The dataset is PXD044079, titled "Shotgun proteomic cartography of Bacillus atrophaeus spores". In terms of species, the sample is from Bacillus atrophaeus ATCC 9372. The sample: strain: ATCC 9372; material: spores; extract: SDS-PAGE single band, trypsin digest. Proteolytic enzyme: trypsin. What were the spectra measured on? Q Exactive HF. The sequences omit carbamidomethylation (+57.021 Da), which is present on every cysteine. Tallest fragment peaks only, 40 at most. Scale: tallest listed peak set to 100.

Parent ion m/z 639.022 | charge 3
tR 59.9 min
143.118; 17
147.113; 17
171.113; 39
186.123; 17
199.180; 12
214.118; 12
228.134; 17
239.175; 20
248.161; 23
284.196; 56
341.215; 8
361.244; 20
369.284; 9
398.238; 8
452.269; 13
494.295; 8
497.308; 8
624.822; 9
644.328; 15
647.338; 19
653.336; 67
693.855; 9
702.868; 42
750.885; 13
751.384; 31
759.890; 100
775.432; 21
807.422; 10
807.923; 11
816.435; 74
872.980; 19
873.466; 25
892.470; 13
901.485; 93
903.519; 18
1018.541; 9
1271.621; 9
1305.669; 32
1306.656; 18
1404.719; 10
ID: IGLLNVGTEDKKGNDLTK (confidence 0.99)
Molecular formula: C82H143N23O29
Cleavages seen: 14 of 17
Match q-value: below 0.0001
Protein match: Phosphate acyltransferase (plsX, A0ABM5LW59)
Species: Bacillus atrophaeus
Annotation:
- 147.113: y1
- 248.161: y2
- 361.244: y3
- 647.338: y6
- 775.432: y7
- 903.519: y8
- 452.269: y8(2+)
- 1018.541: y9
- 624.822: y11(2+)
- 1305.669: y12
- 653.336: y12(2+)
- 1404.719: y13
- 702.868: y13(2+)
- 759.890: y14(2+)
- 816.435: y15(2+)
- 872.980: y16(2+)
- 901.485: y17(2+)
- 171.113: b2
- 284.196: b3
- 644.328: y12-H2O(2+)
- 693.855: y13-H2O(2+)
- 750.885: y14-H2O(2+)
- 751.384: y14-NH3(2+)
- 807.422: y15-H2O(2+)
- 807.923: y15-NH3(2+)
- 892.470: y17-H2O(2+)
- 494.295: b5-NH3
- 143.118: a2
- 186.123: int KG
- 214.118: int NV
- 228.134: int LN
- 341.215: int LLN
- 398.238: int GLLN